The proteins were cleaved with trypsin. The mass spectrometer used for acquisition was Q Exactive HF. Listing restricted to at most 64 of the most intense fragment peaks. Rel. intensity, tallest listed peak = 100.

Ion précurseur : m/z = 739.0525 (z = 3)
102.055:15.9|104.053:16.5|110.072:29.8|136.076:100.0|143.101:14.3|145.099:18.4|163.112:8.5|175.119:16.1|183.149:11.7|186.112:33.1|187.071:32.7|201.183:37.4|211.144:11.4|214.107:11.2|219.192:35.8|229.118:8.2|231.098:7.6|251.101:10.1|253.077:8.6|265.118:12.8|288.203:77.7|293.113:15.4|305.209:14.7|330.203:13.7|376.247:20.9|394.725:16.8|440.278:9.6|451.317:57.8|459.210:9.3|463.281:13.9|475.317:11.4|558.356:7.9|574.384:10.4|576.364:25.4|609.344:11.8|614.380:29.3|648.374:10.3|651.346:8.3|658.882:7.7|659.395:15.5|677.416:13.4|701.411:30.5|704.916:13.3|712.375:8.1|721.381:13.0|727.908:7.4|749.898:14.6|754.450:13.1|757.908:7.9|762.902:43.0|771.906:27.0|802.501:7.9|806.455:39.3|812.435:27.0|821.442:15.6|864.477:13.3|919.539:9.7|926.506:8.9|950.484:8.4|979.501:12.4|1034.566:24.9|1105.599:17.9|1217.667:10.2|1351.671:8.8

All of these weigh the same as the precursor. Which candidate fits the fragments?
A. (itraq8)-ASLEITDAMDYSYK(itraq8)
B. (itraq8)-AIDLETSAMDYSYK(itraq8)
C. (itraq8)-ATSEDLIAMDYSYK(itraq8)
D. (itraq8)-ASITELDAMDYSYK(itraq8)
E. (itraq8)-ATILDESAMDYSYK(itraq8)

D
Per candidate, the matched b and y ions number 12 for A, 9 for B, 9 for C, 14 for D and 9 for E.

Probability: 99%
Identified fragments: 102.055 is imm. E | 104.053 is imm. M | 136.076 is imm. Y | 376.247 is b1 | 451.317 is y1 | 459.210 is int(TELD) | 463.281 is b2 | 558.356 is b3-H2O | 576.364 is b3 | 614.380 is y2 | 659.395 is b4-H2O | 677.416 is b4 | 701.411 is y3 | 806.455 is b5 | 864.477 is y4 | 919.539 is b6 | 979.501 is y5 | 1034.566 is b7 | 1105.599 is b8 | 1351.671 is b10